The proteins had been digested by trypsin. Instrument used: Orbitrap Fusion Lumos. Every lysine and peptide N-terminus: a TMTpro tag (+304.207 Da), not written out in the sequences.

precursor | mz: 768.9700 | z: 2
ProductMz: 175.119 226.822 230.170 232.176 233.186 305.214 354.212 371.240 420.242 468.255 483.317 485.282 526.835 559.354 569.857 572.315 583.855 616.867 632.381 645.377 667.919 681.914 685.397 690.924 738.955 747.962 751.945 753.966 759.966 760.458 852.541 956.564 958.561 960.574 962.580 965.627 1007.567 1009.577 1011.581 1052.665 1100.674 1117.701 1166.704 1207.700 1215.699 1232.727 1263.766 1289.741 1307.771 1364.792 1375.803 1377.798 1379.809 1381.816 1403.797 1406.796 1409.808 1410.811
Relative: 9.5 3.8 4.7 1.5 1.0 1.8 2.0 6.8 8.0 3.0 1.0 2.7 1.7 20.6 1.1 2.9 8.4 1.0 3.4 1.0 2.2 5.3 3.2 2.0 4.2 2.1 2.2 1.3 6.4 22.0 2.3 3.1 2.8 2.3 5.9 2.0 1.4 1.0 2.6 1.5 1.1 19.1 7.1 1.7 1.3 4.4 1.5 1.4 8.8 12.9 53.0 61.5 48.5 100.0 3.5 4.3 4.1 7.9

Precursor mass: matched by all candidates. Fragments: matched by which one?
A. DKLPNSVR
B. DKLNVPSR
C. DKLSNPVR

Candidate C. How many b and y ions match? 11 for A, 9 for B and 17 for C.

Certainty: confident
Peak identities:
  175.119 y1
  305.214 intact tag
  354.212 y3-NH3
  371.240 y3
  420.242 b1
  468.255 y4-NH3
  485.282 y4
  526.835 b4 2+
  559.354 y7 2+
  572.315 y5
  583.855 b5 2+
  632.381 b6 2+
  681.914 b7 2+
  685.397 y6
  759.966 p-H2O 2+
  760.458 p-NH3 2+
  852.541 b2
  965.627 b3
  1052.665 b4
  1100.674 y7-NH3
  1117.701 y7
  1166.704 b5
  1263.766 b6